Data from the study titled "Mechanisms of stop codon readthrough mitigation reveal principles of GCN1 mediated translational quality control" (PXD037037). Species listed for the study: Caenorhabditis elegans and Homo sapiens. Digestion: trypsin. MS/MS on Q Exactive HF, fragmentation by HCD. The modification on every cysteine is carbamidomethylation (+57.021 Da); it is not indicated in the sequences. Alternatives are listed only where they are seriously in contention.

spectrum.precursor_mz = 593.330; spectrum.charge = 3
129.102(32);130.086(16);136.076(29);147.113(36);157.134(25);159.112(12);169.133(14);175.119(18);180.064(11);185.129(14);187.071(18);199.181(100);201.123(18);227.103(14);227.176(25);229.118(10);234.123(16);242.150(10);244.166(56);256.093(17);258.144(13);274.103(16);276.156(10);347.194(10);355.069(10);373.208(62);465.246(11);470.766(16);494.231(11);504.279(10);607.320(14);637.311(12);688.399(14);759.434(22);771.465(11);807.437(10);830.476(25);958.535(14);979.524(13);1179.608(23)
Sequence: IIGESVTVAAHDVIPEK
Estimated confidence: 90%
Modifications: none
Formula: C79H132N20O26
Theoretical neutral mass: 1776.9622 Da
Bonds covered: 5 of 16
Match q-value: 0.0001
Taxon: Caenorhabditis elegans
Neutral mass: 1776.968 Da
Peaks accounted for:
129.102(32) (y(1)-H2O);130.086(16) (y(1)-NH3);136.076(29) (unassigned);147.113(36) (y(1));157.134(25) (unassigned);159.112(12) (unassigned);169.133(14) (unassigned);175.119(18) (unassigned);180.064(11) (unassigned);185.129(14) (unassigned);187.071(18) (unassigned);199.181(100) (a(2));201.123(18) (unassigned);227.103(14) (unassigned);227.176(25) (b(2));229.118(10) (unassigned);234.123(16) (unassigned);242.150(10) (internal VAA);244.166(56) (unassigned);256.093(17) (internal GES-H2O);258.144(13) (y(2)-H2O);274.103(16) (internal GES);276.156(10) (y(2));347.194(10) (unassigned);355.069(10) (unassigned);373.208(62) (y(3));465.246(11) (internal HDVI);470.766(16) (unassigned);494.231(11) (unassigned);504.279(10) (unassigned);607.320(14) (unassigned);637.311(12) (unassigned);688.399(14) (unassigned);759.434(22) (unassigned);771.465(11) (unassigned);807.437(10) (b(16)-H2O 2+);830.476(25) (unassigned);958.535(14) (unassigned);979.524(13) (y(9));1179.608(23) (unassigned)